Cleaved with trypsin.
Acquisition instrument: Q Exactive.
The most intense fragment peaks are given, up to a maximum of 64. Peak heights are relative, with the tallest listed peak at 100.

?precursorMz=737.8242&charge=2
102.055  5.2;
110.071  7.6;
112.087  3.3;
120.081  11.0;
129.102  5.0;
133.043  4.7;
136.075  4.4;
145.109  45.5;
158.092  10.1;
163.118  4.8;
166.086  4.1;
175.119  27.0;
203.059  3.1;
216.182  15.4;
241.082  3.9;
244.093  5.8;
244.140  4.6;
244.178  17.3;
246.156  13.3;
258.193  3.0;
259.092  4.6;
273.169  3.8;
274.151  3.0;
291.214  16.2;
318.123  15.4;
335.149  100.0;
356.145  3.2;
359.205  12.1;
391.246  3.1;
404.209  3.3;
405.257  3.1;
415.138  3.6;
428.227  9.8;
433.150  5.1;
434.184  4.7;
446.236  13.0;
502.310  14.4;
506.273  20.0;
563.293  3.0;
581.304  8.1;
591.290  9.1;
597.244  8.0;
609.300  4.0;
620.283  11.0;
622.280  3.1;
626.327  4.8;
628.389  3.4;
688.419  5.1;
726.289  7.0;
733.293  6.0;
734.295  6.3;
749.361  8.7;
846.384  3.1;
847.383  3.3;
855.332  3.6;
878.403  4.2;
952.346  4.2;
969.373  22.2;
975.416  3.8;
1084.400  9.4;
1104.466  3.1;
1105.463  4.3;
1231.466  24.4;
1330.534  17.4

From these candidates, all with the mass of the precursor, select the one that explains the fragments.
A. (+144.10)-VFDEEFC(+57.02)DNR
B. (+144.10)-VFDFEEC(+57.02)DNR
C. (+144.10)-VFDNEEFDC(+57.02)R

Answer: C

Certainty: 0.99
Fragment assignments:
102.055  immonium E
112.087  immonium R-NH3
120.081  immonium F
133.043  immonium C(cam)
145.109  tag ion
158.092  y1-NH3
175.119  y1
216.182  a1
241.082  internal EE-H2O
244.093  internal NE
244.178  b1
259.092  internal EE
318.123  y2-NH3
335.149  y2
391.246  b2
433.150  y3-NH3
506.273  b3
597.244  y4
726.289  y5
749.361  b5
855.332  y6
878.403  b6
952.346  y7-NH3
969.373  y7
1084.400  y8
1231.466  y9